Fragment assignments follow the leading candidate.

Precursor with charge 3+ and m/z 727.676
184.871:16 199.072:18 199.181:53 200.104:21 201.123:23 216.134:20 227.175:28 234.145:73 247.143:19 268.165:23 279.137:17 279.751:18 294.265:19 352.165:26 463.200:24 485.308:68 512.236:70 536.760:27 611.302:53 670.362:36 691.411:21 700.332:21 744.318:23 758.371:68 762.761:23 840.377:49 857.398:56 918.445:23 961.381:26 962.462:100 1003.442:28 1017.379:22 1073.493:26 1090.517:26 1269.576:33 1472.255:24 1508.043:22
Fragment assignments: 962.462 = y8 | 234.145 = y2 | 512.236 = y4 | 758.371 = y6 | 857.398 = b8 | 611.302 = y5 | 199.181 = a2 | 840.377 = b8-NH3 | 227.175 = b2 | 1003.442 = b9-NH3 | 536.760 = y9-H2O^2 | 1090.517 = y9 | 1073.493 = b10-H2O | 352.165 = GFF internal | 200.104 = AQ internal | 216.134 = y2-H2O | 247.143 = FV internal
Leading candidate: IIGENTDNYAQGFFVYDSK
ID confidence: 90%
Runners-up: none
Mods: none
Molecular formula: C99H141N23O33
Share of listed intensity explained: 60%
Protein match: Pyruvate flavodoxin/ferrodoxin oxidoreductase (nifJ, Q8KC02)
Protein's organism: Chlorobaculum tepidum
Measured neutral mass: 2180.006 Da

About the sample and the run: Sampled organism(s): Chlorobaculum tepidum TLS. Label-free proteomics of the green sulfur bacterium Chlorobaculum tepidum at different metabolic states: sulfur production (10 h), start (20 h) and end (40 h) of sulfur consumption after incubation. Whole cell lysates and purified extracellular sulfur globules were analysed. Sample details: material: extracellular sulfur globules; time: 20 hours post incubation. Proteins were subjected to digestion with trypsin. Fragmentation used: HCD.